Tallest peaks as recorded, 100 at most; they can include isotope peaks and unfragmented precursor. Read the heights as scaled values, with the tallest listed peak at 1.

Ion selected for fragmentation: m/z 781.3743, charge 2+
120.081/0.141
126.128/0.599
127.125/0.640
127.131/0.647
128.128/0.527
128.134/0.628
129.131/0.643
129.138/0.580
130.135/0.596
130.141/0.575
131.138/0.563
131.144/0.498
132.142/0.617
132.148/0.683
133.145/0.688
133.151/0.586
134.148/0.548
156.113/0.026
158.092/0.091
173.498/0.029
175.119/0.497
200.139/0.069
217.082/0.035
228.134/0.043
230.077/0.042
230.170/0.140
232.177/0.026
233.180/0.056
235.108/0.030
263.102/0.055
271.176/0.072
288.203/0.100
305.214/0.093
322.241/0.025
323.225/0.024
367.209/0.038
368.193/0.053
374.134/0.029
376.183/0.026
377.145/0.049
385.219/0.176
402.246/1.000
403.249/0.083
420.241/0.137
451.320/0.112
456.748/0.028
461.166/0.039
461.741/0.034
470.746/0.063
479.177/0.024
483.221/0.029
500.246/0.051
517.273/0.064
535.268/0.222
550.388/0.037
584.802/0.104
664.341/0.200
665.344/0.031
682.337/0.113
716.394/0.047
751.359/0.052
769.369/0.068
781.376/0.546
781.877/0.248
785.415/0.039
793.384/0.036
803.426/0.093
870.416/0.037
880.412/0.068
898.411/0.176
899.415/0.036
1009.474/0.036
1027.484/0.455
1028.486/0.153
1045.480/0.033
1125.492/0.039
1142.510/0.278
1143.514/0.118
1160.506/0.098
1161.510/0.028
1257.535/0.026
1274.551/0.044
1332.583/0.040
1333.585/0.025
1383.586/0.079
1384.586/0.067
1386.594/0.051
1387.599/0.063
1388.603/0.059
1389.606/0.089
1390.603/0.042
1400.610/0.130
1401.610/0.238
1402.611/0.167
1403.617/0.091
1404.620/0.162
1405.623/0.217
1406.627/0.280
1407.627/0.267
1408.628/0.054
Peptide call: (tmtpro)-DDFSEFDNLR
P(correct): 0.99
Alternatives: none close
Mods: a TMTpro tag on the N-terminus
Calculated monoisotopic mass: 1560.7381 Da
Bonds covered: 9 of 9
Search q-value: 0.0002
Source protein: Epsin-2 (Epn2, Q9Z1Z3)
Position in protein: 401-410
Taxon: Rattus norvegicus
Stretches of unproven order: none
Peak annotations: 120.081 [imm(F)], 126.128 [reporter ion], 127.125 [reporter ion], 127.131 [reporter ion], 128.128 [reporter ion], 128.134 [reporter ion], 129.131 [reporter ion], 129.138 [reporter ion], 130.135 [reporter ion], 130.141 [reporter ion], 131.138 [reporter ion], 131.144 [reporter ion], 132.142 [reporter ion], 132.148 [reporter ion], 133.145 [reporter ion], 133.151 [reporter ion], 134.148 [reporter ion], 158.092 [y1-NH3], 175.119 [y1], 200.139 [int. NL-CO], 217.082 [int. SE], 228.134 [int. NL], 230.077 [int. DN], 235.108 [int. FS], 263.102 [int. DF], 271.176 [y2-NH3], 288.203 [y2], 305.214 [tag ion], 377.145 [int. FDN], 385.219 [y3-NH3], 402.246 [y3], 403.249 [y3 13C], 420.241 [b1], 479.177 [int. DFSE], 500.246 [y4-NH3], 517.273 [y4], 535.268 [b2], 664.341 [y5], 665.344 [y5 13C], 682.337 [b3], 751.359 [b4-H2O], 769.369 [b4], 781.376 [precursor(2+)], 781.877 [precursor(2+) 13C], 793.384 [y6], 870.416 [a5], 880.412 [y7], 898.411 [b5], 899.415 [b5 13C], 1009.474 [y8-H2O], 1027.484 [y8], 1028.486 [y8 13C], 1045.480 [b6], 1125.492 [y9-NH3], 1142.510 [y9], 1143.514 [y9 13C], 1160.506 [b7], 1161.510 [b7 13C], 1274.551 [b8]

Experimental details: Sample: Rattus norvegicus. Protein digestion was performed with trypsin. Instrument: Orbitrap Fusion (fragmentation by HCD).